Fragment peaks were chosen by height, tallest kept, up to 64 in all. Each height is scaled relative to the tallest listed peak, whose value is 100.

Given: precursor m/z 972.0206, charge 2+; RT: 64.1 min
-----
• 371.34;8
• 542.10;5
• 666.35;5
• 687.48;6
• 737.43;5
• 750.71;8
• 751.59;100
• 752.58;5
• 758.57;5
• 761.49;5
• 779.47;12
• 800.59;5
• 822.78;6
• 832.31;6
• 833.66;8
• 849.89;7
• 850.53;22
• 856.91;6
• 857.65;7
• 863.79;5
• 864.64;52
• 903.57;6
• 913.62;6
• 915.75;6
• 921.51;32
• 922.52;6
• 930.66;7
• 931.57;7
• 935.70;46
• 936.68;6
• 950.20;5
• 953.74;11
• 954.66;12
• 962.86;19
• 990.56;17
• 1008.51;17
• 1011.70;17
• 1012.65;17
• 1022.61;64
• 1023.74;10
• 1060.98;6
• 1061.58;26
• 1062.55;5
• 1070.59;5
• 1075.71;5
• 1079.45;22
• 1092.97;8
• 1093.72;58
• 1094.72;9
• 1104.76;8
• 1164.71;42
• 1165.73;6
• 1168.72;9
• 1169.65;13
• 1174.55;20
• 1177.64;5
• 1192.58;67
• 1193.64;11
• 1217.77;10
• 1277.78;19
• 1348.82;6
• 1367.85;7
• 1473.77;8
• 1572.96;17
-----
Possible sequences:
  YAIC[Carbamidomethyl]SALAASALPALVMSK[Label:13C(6)] [0.99]
Backbone bonds with an ion: 10 of 18 | From protein: Large ribosomal subunit protein uL4 (RPL4, P36578)
Labelled peaks: {"371.34": "y3", "751.59": "y7", "864.64": "y8", "935.70": "y9", "1022.61": "y10", "1093.72": "y11", "1164.71": "y12", "1277.78": "y13", "1348.82": "y14", "666.35": "b6", "779.47": "b7", "850.53": "b8", "921.51": "b9", "1008.51": "b10", "1079.45": "b11", "1192.58": "b12", "1473.77": "b15", "1572.96": "b16", "1075.71": "y11-H2O", "761.49": "b7-H2O", "832.31": "b8-H2O", "903.57": "b9-H2O", "990.56": "b10-H2O", "1061.58": "b11-H2O", "1174.55": "b12-H2O", "962.86": "p-H2O²⁺", "752.58": "y7 iso1", "922.52": "b9 iso1", "936.68": "y9 iso1", "1023.74": "y10 iso1", "1062.55": "b11-H2O iso1", "1094.72": "y11 iso1", "1165.73": "y12 iso1", "1193.64": "b12 iso1"}

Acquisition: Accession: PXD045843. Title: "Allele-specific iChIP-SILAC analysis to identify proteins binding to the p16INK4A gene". Taxon: Homo sapiens. Enzymatic digestion was performed using trypsin. The instrument in this experiment was LTQ Orbitrap Velos; ions were fragmented by CID. Expect fragment mass errors of up to 0.5 m/z.